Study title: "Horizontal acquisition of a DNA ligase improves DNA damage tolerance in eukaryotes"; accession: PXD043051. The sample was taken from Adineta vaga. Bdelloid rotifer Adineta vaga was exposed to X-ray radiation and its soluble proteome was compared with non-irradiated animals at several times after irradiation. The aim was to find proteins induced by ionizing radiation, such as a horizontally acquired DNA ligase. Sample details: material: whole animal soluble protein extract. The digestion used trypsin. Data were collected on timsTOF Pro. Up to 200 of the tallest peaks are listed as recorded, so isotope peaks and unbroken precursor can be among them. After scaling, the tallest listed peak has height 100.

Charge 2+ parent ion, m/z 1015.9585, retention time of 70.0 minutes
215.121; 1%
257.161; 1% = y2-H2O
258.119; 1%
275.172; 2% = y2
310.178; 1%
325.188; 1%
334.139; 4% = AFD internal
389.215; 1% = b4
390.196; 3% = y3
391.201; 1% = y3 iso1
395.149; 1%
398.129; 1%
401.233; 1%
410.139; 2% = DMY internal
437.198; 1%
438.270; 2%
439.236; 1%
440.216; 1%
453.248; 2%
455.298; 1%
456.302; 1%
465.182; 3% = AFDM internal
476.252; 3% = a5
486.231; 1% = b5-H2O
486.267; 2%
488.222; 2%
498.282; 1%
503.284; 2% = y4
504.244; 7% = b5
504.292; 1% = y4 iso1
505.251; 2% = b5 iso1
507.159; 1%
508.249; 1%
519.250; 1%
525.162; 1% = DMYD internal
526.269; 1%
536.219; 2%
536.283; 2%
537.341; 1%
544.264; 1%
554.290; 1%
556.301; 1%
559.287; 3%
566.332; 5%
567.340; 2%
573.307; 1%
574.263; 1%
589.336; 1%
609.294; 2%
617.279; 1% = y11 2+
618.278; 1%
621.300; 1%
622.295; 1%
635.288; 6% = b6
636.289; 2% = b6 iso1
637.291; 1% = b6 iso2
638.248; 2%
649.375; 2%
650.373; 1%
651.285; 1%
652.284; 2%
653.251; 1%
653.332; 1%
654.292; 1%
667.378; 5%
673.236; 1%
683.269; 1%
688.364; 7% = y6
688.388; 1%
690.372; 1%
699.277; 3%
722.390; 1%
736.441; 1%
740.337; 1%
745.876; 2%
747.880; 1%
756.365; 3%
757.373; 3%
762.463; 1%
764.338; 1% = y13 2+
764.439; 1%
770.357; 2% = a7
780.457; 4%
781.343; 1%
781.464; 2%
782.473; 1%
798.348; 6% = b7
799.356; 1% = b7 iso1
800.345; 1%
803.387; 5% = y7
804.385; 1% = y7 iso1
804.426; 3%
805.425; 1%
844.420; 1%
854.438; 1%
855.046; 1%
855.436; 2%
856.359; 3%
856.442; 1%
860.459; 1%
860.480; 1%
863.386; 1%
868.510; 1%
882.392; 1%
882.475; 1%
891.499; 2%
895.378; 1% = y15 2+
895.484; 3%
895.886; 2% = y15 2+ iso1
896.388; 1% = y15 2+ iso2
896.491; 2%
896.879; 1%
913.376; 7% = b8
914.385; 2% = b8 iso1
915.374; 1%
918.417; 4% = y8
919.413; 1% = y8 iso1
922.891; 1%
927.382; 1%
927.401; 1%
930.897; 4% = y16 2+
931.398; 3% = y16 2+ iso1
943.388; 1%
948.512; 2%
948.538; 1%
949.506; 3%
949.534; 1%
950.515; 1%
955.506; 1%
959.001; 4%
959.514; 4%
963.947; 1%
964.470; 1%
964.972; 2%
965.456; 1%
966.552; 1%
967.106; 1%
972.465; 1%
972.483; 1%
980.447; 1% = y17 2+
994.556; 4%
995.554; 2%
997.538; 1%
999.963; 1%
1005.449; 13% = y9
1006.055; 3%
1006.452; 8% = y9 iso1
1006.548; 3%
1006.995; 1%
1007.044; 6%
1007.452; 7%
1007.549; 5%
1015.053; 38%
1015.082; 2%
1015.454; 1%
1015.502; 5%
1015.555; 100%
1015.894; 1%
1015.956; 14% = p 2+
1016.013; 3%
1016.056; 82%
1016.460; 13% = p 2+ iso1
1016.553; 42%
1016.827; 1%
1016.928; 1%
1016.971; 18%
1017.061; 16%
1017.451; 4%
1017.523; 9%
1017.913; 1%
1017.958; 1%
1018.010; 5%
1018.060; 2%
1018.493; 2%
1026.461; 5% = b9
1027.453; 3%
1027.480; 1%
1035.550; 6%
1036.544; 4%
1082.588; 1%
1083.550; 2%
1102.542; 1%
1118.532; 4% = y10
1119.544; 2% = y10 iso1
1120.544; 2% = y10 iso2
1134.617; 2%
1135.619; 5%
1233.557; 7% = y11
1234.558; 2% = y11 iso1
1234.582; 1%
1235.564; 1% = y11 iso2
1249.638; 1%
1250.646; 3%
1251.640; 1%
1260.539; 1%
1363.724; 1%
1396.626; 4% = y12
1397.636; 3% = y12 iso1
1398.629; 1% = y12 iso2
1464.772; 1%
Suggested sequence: AVAFDMYDISDDGQIDQK
Assignment confidence: very high, 99%
Not ruled out: nothing close
Theoretical neutral mass: 2029.8939 Da | Bond coverage: 15 of 17 | Measured neutral mass: 2029.902 Da | Specificity: one end was not made by the enzyme | Order not fixed by the main ion series: G13-Q14, Q17-K18